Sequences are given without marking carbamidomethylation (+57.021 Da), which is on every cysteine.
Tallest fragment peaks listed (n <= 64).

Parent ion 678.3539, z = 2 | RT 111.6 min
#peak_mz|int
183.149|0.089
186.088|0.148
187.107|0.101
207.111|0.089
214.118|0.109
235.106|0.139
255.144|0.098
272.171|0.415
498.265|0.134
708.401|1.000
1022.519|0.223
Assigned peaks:
  272.171 y2
  498.265 y4
  708.401 y6
  1022.519 y9
  235.106 b2
  255.144 y2-NH3
  207.111 a2
  186.088 internal NA
  187.107 internal SV
  214.118 internal VN
ID: FSVNAEPIPEPR
Match confidence: 90%
Could also be: none
Modified residues: none
Explained intensity: 97%
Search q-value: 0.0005
Residues whose order the peaks leave open: F1-S2, N4-E6, P7-I8, P9-E10, P11-R12

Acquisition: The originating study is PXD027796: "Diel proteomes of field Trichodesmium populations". Digested with trypsin. Spectra from Q Exactive HF.